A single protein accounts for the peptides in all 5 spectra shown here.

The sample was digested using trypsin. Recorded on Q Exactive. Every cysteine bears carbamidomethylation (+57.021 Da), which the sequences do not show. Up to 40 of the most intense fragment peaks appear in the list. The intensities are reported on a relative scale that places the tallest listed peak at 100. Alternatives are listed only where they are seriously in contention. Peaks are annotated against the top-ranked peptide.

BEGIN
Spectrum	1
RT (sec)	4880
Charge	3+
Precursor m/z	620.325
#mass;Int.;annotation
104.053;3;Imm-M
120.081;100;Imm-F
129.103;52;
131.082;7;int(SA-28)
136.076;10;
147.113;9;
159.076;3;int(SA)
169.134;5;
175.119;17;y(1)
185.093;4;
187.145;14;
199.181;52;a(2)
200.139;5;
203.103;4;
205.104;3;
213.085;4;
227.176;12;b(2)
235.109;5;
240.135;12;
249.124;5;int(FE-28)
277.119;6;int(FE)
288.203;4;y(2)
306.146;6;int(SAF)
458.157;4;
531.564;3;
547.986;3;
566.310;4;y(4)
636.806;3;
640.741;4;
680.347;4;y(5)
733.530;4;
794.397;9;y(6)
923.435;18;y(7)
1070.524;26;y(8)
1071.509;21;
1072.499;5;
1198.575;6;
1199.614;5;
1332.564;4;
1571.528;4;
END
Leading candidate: LISAFEKFENNFMLR - 99%

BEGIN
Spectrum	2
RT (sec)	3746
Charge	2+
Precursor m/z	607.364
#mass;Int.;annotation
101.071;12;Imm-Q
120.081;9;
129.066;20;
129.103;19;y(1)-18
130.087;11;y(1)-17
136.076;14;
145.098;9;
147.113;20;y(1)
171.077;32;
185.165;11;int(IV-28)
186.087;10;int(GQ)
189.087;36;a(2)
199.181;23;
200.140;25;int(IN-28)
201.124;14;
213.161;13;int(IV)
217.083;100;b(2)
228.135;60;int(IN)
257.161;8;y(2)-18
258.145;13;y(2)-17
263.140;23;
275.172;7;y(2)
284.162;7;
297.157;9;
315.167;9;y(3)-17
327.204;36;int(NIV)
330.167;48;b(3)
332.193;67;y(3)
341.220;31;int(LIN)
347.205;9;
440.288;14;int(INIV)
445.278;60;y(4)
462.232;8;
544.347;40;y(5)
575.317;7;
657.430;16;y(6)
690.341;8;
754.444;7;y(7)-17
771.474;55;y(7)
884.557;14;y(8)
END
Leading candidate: TDLINIVIGQK - 99%

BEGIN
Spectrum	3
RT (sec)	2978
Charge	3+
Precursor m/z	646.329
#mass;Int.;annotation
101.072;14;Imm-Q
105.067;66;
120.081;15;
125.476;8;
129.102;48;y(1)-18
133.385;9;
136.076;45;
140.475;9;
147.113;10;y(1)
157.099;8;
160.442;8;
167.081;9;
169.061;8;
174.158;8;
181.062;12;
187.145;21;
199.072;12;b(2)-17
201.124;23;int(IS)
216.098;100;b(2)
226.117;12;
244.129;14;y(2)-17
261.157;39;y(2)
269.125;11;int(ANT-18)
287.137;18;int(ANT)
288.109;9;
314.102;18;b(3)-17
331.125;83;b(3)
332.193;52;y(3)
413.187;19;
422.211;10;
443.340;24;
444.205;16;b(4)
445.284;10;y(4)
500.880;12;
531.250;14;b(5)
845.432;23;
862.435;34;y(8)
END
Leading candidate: SQDISQTTTIANTMIANK - 99%

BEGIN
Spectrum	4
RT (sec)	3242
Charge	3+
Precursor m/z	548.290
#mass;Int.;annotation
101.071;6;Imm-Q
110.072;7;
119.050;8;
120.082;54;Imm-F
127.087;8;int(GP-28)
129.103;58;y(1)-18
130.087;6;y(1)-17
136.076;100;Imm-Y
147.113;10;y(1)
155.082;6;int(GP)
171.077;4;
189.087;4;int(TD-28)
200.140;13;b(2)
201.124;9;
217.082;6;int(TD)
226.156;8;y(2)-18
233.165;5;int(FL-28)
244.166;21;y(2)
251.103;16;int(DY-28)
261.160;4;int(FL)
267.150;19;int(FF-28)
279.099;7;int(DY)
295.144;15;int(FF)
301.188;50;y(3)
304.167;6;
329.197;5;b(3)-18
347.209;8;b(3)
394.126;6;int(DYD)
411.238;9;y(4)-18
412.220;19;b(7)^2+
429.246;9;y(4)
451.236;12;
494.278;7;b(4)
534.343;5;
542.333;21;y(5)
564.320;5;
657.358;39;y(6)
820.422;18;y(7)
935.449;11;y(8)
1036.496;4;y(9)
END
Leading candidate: AKFFLTDYDLQGPK - 99%

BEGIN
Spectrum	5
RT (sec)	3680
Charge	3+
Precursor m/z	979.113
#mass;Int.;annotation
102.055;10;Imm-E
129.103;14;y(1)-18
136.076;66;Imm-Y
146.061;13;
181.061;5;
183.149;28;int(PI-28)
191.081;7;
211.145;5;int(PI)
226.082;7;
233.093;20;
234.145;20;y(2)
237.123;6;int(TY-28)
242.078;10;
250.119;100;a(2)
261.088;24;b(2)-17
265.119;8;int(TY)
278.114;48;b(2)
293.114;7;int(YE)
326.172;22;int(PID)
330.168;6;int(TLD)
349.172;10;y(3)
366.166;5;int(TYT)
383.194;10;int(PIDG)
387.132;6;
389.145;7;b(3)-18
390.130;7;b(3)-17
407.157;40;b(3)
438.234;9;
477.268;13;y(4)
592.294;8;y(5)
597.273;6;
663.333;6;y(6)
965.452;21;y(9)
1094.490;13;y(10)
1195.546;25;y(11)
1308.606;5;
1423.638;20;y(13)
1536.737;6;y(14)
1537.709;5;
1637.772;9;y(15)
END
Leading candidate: NYENPIDGMTYTLDITESNTADKDSK - 99%

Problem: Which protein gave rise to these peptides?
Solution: Lipoprotein (HMPREF9195_00144, A0AA87TG13, Treponema medium).

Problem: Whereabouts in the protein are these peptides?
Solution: LISAFEKFENNFMLR (39-53), AKFFLTDYDLQGPK (64-77), SQDISQTTTIANTMIANK (78-95), TDLINIVIGQK (127-137), NYENPIDGMTYTLDITESNTADKDSK (314-339).

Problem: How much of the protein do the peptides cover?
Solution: 84 of 510 residues (16%).